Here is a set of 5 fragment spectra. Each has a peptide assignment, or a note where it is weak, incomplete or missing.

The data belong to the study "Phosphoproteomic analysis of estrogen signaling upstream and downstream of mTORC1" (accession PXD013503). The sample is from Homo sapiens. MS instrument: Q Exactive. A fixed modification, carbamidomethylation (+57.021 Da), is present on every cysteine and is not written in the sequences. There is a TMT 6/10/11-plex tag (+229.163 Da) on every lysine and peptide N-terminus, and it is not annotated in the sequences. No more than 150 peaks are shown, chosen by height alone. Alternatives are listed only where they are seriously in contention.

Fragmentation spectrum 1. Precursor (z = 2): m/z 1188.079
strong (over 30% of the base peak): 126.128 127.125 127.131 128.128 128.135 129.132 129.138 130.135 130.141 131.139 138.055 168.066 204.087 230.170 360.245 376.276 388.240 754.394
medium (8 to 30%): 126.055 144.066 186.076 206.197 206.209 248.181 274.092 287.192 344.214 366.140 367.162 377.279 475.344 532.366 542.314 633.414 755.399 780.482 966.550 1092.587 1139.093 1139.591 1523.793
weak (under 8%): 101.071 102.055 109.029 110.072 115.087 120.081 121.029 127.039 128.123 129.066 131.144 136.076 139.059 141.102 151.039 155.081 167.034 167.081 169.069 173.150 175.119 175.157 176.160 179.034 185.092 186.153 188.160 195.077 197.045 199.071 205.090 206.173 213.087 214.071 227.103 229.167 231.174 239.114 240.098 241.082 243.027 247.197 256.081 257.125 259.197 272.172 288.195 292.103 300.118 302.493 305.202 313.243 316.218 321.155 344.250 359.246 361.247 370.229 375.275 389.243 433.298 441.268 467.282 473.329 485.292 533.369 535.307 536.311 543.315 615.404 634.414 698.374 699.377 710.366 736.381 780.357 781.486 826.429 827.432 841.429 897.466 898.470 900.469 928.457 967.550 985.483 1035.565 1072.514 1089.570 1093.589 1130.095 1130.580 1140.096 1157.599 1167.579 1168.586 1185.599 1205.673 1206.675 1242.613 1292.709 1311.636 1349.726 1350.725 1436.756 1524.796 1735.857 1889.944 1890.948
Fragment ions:
y1 376.276
y2 475.344
y3 532.366
y4 633.414
y5 780.482
y7 966.550
b1 287.192
b2 388.240
b3 485.292
b4 542.314
b6 754.394
b7 841.429
b8 928.457
b9 985.483
b10 1072.514
b11 1185.599
b12 1242.613
y1-NH3 359.246
y4-H2O 615.404
y8-H3PO4 1035.565
y9-H3PO4 1092.587
y10-H3PO4 1205.673
y11-H3PO4 1292.709
y12-H3PO4 1349.726
y13-H3PO4 1436.756
y14-H3PO4 1523.793
y16-H3PO4 1735.857
y18-H3PO4 1889.944
b2-H2O 370.229
b3-H2O 467.282
b6-H2O 736.381
b11-H2O 1167.579
b13-H3PO4 1311.636
a1 259.197
a2 360.245
a8 900.469
a11 1157.599
p-H3PO4²⁺ 1139.093
internal-PG 155.081
internal-PD-CO 185.092
internal-PD 213.087
internal-PDS 300.118
internal-PGPD 367.162
immonium E 102.055
immonium F 120.081
cleaved tag 230.170
reporter ion 126.128
reporter ion 127.125
reporter ion 127.131
reporter ion 128.123
reporter ion 128.128
reporter ion 128.135
reporter ion 129.132
reporter ion 129.138
reporter ion 130.135
reporter ion 130.141
reporter ion 131.139
reporter ion 131.144
cleaved tag iso1 231.174
b1 iso1 288.195
a2 iso1 361.247
y1 iso1 377.279
b2 iso1 389.243
y3 iso1 533.369
b4 iso1 543.315
y4 iso1 634.414
b6 iso1 755.399
y5 iso1 781.486
y7 iso1 967.550
y9-H3PO4 iso1 1093.589
p-H3PO4²⁺ iso1 1139.591
p-H3PO4²⁺ iso2 1140.096
b11-H2O iso1 1168.586
y10-H3PO4 iso1 1206.675
y12-H3PO4 iso1 1350.725
y14-H3PO4 iso1 1524.796
y18-H3PO4 iso1 1890.948
First choice: GTPGPDSSGSLGS(ph)GEFTGVK (confident)
Monoisotopic mass: 2374.1459 Da | Share of listed intensity explained: 69% | Backbone bonds with an ion: 17 of 19 | Species: Homo sapiens

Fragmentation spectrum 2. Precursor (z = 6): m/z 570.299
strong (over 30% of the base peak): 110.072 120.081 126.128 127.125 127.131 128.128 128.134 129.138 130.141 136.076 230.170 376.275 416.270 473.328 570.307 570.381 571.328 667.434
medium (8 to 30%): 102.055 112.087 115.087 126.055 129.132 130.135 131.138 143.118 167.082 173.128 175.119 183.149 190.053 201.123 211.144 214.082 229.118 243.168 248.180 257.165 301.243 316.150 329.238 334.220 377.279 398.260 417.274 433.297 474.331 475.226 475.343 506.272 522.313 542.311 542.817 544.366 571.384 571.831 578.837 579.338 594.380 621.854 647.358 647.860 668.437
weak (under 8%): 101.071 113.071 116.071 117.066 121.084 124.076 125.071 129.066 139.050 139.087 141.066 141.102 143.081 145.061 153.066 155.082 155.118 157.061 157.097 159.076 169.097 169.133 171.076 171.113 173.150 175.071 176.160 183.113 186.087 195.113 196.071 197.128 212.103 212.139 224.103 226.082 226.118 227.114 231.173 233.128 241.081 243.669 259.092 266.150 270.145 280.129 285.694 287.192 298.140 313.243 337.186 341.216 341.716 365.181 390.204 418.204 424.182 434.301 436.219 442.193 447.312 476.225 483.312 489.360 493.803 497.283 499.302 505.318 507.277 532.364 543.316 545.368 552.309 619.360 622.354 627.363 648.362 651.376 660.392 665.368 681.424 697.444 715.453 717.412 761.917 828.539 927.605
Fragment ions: -
First choice: not identified

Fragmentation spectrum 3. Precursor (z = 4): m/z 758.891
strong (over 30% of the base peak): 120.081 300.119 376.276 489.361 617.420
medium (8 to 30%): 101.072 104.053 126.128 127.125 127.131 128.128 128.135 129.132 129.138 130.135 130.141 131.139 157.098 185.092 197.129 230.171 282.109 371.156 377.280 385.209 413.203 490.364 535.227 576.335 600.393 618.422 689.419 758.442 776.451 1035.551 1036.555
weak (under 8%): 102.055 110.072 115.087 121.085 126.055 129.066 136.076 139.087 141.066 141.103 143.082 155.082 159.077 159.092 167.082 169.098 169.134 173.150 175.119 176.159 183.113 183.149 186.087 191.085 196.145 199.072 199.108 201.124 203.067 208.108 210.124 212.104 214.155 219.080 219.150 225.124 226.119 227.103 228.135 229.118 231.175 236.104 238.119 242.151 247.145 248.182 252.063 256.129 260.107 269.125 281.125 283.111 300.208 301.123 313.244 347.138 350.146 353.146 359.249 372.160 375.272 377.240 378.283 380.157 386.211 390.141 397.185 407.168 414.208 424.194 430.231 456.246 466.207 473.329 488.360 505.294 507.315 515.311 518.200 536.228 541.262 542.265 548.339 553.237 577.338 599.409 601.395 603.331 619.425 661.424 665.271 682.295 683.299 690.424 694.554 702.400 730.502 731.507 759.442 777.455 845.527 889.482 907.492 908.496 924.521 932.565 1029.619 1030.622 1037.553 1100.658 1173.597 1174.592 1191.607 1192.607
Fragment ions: -
First choice: no confident match

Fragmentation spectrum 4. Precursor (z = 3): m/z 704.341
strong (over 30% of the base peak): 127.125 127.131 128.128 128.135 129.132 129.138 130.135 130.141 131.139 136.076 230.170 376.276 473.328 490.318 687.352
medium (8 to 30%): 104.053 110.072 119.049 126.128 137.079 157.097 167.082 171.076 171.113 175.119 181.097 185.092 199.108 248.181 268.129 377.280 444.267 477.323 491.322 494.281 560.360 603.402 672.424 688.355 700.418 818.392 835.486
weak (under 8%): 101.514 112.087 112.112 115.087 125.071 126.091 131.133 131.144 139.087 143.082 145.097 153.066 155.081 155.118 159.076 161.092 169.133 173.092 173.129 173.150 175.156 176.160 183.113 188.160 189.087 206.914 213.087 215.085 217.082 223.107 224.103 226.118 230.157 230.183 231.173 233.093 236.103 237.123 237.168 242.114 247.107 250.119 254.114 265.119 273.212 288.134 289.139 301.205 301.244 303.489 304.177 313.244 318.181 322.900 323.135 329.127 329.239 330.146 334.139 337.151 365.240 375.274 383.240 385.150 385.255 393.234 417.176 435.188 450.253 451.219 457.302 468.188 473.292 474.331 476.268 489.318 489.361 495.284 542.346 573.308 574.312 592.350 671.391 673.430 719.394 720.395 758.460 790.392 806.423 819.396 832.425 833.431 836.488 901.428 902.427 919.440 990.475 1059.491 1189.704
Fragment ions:
y1 376.276
y2 490.318
y3 603.402
b1 329.239
b2 444.267
b3 573.308
b4 687.352
b5 818.392
b6 919.440
b7 990.475
y2-NH3 473.292
y4-H3PO4 672.424
y5-H3PO4 835.486
b6-H2O 901.428
b8-H2O 1059.491
a1 301.244
a5 790.392
internal-TA-CO 145.097
internal-TA-H2O 155.081
internal-AS 159.076
internal-ST-CO 161.092
internal-ST-H2O 171.076
internal-TA 173.092
internal-ST 189.087
internal-MT-H2O 215.085
internal-MT 233.093
internal-TY-CO 237.123
internal-TY-H2O 247.107
internal-TY 265.119
immonium M 104.053
immonium Y 136.076
cleaved tag 230.170
reporter ion 126.128
reporter ion 127.125
reporter ion 127.131
reporter ion 128.128
reporter ion 128.135
reporter ion 129.132
reporter ion 129.138
reporter ion 130.135
reporter ion 130.141
reporter ion 131.133
reporter ion 131.139
reporter ion 131.144
immonium Y iso1 137.079
cleaved tag iso1 231.173
y1 iso1 377.280
y2 iso1 491.322
b3 iso1 574.312
y4-H3PO4 iso1 673.430
b4 iso1 688.355
b5 iso1 819.396
y5-H3PO4 iso1 836.488
b6-H2O iso1 902.427
First choice: VDENMTASTYS(ph)LNK (fairly confident)
Monoisotopic mass: 2110.0059 Da | Share of listed intensity explained: 69% | Backbone bonds with an ion: 10 of 13 | Species: Homo sapiens

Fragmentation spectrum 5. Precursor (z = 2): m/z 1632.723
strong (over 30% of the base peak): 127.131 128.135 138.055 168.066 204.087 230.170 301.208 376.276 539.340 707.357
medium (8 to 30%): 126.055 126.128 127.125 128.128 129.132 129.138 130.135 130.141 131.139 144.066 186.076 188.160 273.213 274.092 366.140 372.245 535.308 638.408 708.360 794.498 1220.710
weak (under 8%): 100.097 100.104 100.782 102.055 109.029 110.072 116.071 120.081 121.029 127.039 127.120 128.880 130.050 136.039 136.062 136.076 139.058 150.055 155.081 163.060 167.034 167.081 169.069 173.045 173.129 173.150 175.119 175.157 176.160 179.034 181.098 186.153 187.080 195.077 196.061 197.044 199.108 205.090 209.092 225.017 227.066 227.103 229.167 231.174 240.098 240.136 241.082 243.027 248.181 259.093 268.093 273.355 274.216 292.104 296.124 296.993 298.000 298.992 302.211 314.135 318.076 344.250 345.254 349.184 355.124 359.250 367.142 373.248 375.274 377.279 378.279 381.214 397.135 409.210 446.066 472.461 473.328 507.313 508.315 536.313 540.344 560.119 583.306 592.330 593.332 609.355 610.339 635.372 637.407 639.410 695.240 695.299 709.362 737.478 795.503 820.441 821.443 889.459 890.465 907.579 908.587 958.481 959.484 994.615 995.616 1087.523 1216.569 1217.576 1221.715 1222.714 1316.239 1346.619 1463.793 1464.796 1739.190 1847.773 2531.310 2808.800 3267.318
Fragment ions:
y1 376.276
y2 539.340
y3 638.408
y4 737.478
y5 794.498
y6 907.579
y7 994.615
y9 1220.710
y11 1463.793
b1 301.208
b2 372.245
b3 535.308
b4 592.330
b5 707.357
b6 820.441
y1-NH3 359.250
b7-H3PO4 889.459
a1 273.213
a2 344.250
a3 507.313
internal-EP-CO 199.108
internal-EP-H2O 209.092
internal-EP 227.103
internal-EE-H2O 241.082
internal-EE 259.093
internal-PES-H2O 296.124
internal-PES 314.135
internal-PESLGV 583.306
immonium E 102.055
immonium Y 136.076
cleaved tag 230.170
reporter ion 126.128
reporter ion 127.120
reporter ion 127.125
reporter ion 127.131
reporter ion 128.128
reporter ion 128.135
reporter ion 129.132
reporter ion 129.138
reporter ion 130.135
reporter ion 130.141
reporter ion 131.139
cleaved tag iso1 231.174
a1 iso1 274.216
b1 iso1 302.211
a2 iso1 345.254
b2 iso1 373.248
y1 iso1 377.279
y1 iso2 378.279
a3 iso1 508.315
b3 iso1 536.313
y2 iso1 540.344
b4 iso1 593.332
y3 iso1 639.410
b5 iso1 708.360
b5 iso2 709.362
y5 iso1 795.503
b6 iso1 821.443
b7-H3PO4 iso1 890.465
y6 iso1 908.587
y7 iso1 995.616
y9 iso1 1221.715
y9 iso2 1222.714
y11 iso1 1464.796
First choice: AAYGDLS(ph)S(ph)EEEEENEPESLGVVYK via the M+2 peak (confident)
Monoisotopic mass: 3261.4297 Da | Share of listed intensity explained: 67% | Backbone bonds with an ion: 15 of 23 | Species: Homo sapiens